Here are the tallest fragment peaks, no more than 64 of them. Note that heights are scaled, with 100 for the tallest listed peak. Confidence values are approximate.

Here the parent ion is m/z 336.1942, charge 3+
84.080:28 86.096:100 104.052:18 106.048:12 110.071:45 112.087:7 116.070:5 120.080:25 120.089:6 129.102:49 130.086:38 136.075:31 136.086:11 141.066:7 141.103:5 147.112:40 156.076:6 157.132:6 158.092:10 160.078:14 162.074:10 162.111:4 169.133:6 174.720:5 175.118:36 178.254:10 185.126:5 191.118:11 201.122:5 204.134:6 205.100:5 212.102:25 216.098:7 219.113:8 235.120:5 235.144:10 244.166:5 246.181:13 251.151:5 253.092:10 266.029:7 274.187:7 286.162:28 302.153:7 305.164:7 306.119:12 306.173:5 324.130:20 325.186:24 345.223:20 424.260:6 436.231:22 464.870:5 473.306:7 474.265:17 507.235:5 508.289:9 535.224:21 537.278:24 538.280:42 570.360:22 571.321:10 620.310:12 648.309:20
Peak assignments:
86.10 → imm(L/I)
129.10 → y1-H2O
110.07 → imm(H)
147.11 → y1
130.09 → y1-NH3
84.08 → imm(K-NH3)
325.19 → int. PNI
570.36 → y5
648.31 → b6
324.13 → int. ADH
246.18 → y2
620.31 → a6
219.11 → b4^2
473.31 → y4
157.13 → a2
185.13 → b2
First choice: IADHPNIVK
Estimated probability: 0.99
Runners-up: none
Theoretical neutral mass: 1005.5607 Da | Share of listed intensity explained: 43% | Bonds covered: 6 of 8 | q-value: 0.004 | Observed mass: 1005.561 Da | Stretches of unproven order: I1-A2, D3-H4

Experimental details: Protein digestion was performed with trypsin. The experiment used HCD for fragmentation.